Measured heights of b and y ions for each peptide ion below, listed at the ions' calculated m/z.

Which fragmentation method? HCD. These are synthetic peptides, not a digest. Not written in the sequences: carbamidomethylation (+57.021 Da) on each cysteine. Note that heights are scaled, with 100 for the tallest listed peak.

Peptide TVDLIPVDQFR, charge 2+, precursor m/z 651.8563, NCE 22
(175.119 | 1) = y1
(201.123 | 7) = b2
(316.150 | 9) = b3
(322.187 | 1) = y2
(381.201 | 2) = y6(2+)
(429.234 | 29) = b4
(437.743 | 1) = y7(2+)
(450.246 | 1) = y3
(542.318 | 23) = b5
(551.798 | 1) = y9(2+)
(565.273 | 1) = y4
(639.371 | 1) = b6
(664.341 | 1) = y5
(738.440 | 1) = b7
(761.394 | 100) = y6
(874.478 | 8) = y7
(987.562 | 2) = y8
(1102.589 | 11) = y9

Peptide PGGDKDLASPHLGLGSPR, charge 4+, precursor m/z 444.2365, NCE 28
(155.081 | 13) = b2
(175.119 | 17) = y1
(272.172 | 7) = y2
(285.630 | 21) = b6(2+)
(327.130 | 16) = b4
(342.172 | 12) = b7(2+)
(359.177 | 24) = b11(3+)
(396.872 | 9) = b12(3+)
(415.879 | 21) = b13(3+)
(416.225 | 62) = y4
(418.741 | 27) = y8(2+)
(421.206 | 8) = b9(2+)
(455.225 | 7) = b5
(467.267 | 42) = y9(2+)
(469.733 | 13) = b10(2+)
(510.783 | 20) = y10(2+)
(529.309 | 19) = y5
(538.262 | 43) = b11(2+)
(540.622 | 8) = y16(3+)
(546.301 | 36) = y11(2+)
(559.629 | 78) = y17(3+)
(570.252 | 9) = b6
(586.331 | 100) = y6
(602.844 | 20) = y12(2+)
(699.415 | 29) = y7
(841.405 | 7) = b9

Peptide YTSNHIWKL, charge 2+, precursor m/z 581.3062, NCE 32
(132.102 | 23) = y1
(260.197 | 100) = y2
(265.118 | 44) = b2
(499.775 | 31) = y8(2+)
(559.360 | 39) = y4
(603.252 | 94) = b5
(716.336 | 82) = b6
(897.494 | 72) = y7
(902.416 | 60) = b7
(998.542 | 59) = y8

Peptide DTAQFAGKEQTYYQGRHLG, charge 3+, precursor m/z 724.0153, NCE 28
(189.123 | 6) = y2
(217.082 | 30) = b2
(288.119 | 8) = b3
(326.182 | 6) = y3
(334.185 | 5) = y6(2+)
(415.717 | 12) = y7(2+)
(416.178 | 16) = b4
(497.249 | 8) = y8(2+)
(538.754 | 3) = b10(2+)
(539.305 | 25) = y5
(547.773 | 3) = y9(2+)
(563.246 | 12) = b5
(589.278 | 9) = b11(2+)
(611.802 | 4) = y10(2+)
(634.283 | 4) = b6
(667.363 | 29) = y6
(676.323 | 4) = y11(2+)
(740.371 | 7) = y12(2+)
(768.881 | 38) = y13(2+)
(804.400 | 73) = y14(2+)
(830.427 | 39) = y7
(877.934 | 100) = y15(2+)
(922.932 | 7) = b16(2+)
(941.963 | 25) = y16(2+)
(948.442 | 3) = b9
(977.482 | 31) = y17(2+)
(991.461 | 16) = b17(2+)
(993.490 | 14) = y8
(1076.501 | 3) = b10
(1094.538 | 10) = y9
(1177.548 | 5) = b11
(1222.596 | 3) = y10
(1351.639 | 3) = y11

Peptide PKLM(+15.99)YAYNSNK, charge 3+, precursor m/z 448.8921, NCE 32
(147.113 | 23) = y1
(226.155 | 18) = b2
(261.156 | 33) = y2
(313.151 | 16) = y5(2+)
(325.173 | 7) = b5(2+)
(339.239 | 7) = b3
(348.188 | 49) = y3
(360.691 | 7) = b6(2+)
(462.231 | 69) = y4
(486.274 | 13) = b4
(499.244 | 3) = b8(2+)
(624.308 | 5) = y10(2+)
(625.294 | 100) = y5
(649.338 | 10) = b5
(696.331 | 26) = y6
(720.375 | 19) = b6
(859.394 | 7) = y7
(883.438 | 5) = b7

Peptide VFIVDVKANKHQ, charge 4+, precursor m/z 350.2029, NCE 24
(147.076 | 14) = y1
(247.144 | 15) = b2
(263.640 | 1) = y4(2+)
(275.496 | 25) = y7(3+)
(284.135 | 14) = y2
(299.159 | 3) = y5(2+)
(313.838 | 1) = y8(3+)
(346.861 | 2) = y9(3+)
(360.228 | 5) = b3
(363.206 | 21) = y6(2+)
(384.556 | 4) = y10(3+)
(412.230 | 2) = y3
(412.741 | 37) = y7(2+)
(433.579 | 3) = y11(3+)
(459.297 | 1) = b4
(470.254 | 47) = y8(2+)
(519.788 | 100) = y9(2+)
(526.273 | 4) = y4
(574.324 | 1) = b5
(576.330 | 13) = y10(2+)
(597.310 | 12) = y5
(725.405 | 5) = y6
(824.474 | 1) = y7
(939.501 | 1) = y8